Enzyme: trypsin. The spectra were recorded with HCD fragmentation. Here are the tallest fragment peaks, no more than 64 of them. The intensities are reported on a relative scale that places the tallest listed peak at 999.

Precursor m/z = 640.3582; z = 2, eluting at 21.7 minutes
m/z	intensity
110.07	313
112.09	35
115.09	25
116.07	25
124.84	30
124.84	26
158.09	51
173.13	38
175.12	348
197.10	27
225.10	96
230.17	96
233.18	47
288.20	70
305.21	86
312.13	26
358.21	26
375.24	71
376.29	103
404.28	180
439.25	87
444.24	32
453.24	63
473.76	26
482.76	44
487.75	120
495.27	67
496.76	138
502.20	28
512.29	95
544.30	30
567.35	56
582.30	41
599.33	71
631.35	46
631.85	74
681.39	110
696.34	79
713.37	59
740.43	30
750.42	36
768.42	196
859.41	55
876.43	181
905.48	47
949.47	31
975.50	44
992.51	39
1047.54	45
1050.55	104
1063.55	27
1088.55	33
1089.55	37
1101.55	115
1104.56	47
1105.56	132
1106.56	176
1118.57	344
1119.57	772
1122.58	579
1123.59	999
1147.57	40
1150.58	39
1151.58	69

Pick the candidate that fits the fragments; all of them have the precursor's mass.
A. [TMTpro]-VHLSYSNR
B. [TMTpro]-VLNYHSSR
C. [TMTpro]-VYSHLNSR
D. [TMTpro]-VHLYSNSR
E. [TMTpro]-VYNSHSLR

Answer: E
b and y ion matches: 3 for A, 3 for B, 5 for C, 3 for D and 15 for E.

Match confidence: 0.99
Assignments:
mz,ion
175.12,y1
288.20,y2
375.24,y3
512.29,y4
599.33,y5
713.37,y6
876.43,y7
404.28,b1
567.35,b2
681.39,b3
768.42,b4
905.48,b5
453.24,b5²⁺
992.51,b6
496.76,b6²⁺
158.09,y1-NH3
358.21,y3-NH3
495.27,y4-NH3
582.30,y5-NH3
696.34,y6-NH3
859.41,y7-NH3
750.42,b4-H2O
444.24,b5-H2O²⁺
487.75,b6-H2O²⁺
544.30,b7-H2O²⁺
376.29,a1
740.43,a4
631.35,parent-H2O²⁺
631.85,parent-NH3²⁺
312.13,internal SHS
502.20,internal YNSH
110.07,immonium H
112.09,immonium R-NH3
305.21,tag ion